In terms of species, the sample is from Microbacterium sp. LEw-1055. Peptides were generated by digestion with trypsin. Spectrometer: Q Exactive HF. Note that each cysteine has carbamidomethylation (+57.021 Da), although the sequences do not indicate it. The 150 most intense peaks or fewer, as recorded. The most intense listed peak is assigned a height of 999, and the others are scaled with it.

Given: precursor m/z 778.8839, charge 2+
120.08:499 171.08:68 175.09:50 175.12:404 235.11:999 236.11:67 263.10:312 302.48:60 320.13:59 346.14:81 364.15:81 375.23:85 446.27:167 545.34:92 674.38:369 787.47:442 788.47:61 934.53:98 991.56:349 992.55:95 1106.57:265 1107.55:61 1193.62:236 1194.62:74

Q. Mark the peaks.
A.
175.12 y(1)
375.23 y(3)
446.27 y(4)
545.34 y(5)
674.38 y(6)
787.47 y(7)
934.53 y(8)
991.56 y(9)
1106.57 y(10)
1193.62 y(11)
263.10 b(2)
364.15 b(3)
346.14 b(3)-H2O
235.11 a(2)
320.13 internal DGF
120.08 immonium F
236.11 a(2) iso1
788.47 y(7) iso1
1194.62 y(11) iso1

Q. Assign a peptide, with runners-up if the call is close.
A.
#1 DFTSDGFIEVATVR: very high, 99%

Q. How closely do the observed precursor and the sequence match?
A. Error +0.9 ppm vs. calculated m/z 778.8832.

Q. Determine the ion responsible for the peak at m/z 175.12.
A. The ion y(1) accounts for m/z 175.12: the last residue (R), charge 1+.

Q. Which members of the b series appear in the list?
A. b2 and b3.

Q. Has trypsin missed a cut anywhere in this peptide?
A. The peptide contains none.